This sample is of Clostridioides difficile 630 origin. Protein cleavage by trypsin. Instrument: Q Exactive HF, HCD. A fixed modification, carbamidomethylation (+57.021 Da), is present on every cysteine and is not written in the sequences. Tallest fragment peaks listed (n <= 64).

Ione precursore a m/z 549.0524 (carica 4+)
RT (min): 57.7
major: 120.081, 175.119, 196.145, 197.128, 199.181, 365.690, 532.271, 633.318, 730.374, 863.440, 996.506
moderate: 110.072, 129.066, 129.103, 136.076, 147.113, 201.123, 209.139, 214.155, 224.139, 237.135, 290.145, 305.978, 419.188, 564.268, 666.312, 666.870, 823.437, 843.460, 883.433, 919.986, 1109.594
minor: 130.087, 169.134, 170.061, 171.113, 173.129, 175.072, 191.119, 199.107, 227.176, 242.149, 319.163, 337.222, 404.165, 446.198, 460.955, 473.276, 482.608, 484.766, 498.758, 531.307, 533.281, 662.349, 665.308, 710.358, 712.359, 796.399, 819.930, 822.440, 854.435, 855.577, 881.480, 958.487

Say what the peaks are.
  175.12 y1
  290.15 y2
  419.19 y3
  532.27 y4
  633.32 y5
  730.37 y6
  365.69 y6++
  843.46 y7
  958.49 y8
  819.93 y14++
  863.44 y15++
  919.99 y16++
  242.15 b2
  712.36 y6-H2O
  854.44 y15-H2O++
  224.14 b2-H2O
  337.22 b3-H2O
  666.87 b12-H2O++
  214.16 a2
  171.11 int. PT-CO
  173.13 int. IS-CO
  175.07 int. SS
  199.11 int. PT
  199.18 int. II-CO
  201.12 int. IS
  227.18 int. II
  446.20 int. SSDR

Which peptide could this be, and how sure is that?
1) QIIISSDRPPKDIPTLEDR	99%

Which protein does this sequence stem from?
Chromosomal replication initiator protein DnaA (dnaA, Q18C85), residues 234 to 252.

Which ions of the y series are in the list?
y1, y2, y3, y4, y5, y6, y7, y8, y14, y15 and y16.